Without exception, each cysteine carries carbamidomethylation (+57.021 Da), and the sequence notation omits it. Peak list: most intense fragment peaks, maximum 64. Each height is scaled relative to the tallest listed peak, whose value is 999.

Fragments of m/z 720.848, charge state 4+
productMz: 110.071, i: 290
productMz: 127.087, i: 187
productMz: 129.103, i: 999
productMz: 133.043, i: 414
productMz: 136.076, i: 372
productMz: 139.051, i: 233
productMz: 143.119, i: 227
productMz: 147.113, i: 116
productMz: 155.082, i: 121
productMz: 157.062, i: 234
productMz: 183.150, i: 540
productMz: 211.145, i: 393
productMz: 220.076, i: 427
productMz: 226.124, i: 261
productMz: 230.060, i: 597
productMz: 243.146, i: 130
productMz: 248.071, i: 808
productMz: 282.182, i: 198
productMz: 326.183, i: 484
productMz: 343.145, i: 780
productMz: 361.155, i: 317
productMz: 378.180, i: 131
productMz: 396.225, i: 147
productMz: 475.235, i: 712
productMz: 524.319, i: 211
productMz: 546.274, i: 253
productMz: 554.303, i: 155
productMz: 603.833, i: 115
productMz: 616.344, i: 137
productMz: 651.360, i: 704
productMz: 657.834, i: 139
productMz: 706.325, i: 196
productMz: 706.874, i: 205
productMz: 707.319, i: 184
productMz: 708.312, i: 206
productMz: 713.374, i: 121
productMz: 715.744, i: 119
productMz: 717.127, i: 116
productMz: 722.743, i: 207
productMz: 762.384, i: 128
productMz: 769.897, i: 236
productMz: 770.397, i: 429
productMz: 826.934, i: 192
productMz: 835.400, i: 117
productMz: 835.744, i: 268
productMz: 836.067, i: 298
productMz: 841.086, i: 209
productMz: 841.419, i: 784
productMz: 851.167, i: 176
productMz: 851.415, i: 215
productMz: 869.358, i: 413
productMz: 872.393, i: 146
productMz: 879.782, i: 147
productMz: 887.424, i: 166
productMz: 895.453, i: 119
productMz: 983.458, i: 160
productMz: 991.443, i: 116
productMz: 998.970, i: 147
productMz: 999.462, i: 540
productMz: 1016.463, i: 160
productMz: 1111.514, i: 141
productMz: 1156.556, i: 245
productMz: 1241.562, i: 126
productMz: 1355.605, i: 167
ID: CSIPLANKPFVYHNEQIYCAPCAK, probability 0.90
Elemental formula: C128H194N34O36S3
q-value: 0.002
Source protein: Four and a half LIM domains protein 1 (FHL1, A0A6J0V5X6)
Measured neutral mass: 2879.363 Da
Residues the ladder does not order: C1-S2, P4-K8, P9-I17, Y18-C19, C22-A23
Fragment annotation: {"110.071": "immonium H", "129.103": "y(1)-H2O", "133.043": "a(1)", "136.076": "immonium Y", "147.113": "y(1)", "220.076": "a(2)", "230.060": "b(2)-H2O", "248.071": "b(2)", "282.182": "PLA internal", "343.145": "b(3)-H2O", "361.155": "b(3)", "378.180": "y(3)", "396.225": "PLAN internal", "475.235": "y(4)", "524.319": "PLANK internal", "546.274": "y(5)", "869.358": "y(7)", "998.970": "y(16)^2", "1111.514": "y(18)-NH3^2"}

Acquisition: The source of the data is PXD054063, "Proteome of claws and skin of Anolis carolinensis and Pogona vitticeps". Species in the dataset: Anolis carolinensis and Pogona vitticeps. Sample conditions: material: back skin. The protease used was trypsin. Acquired on Orbitrap Exploris 480 with HCD.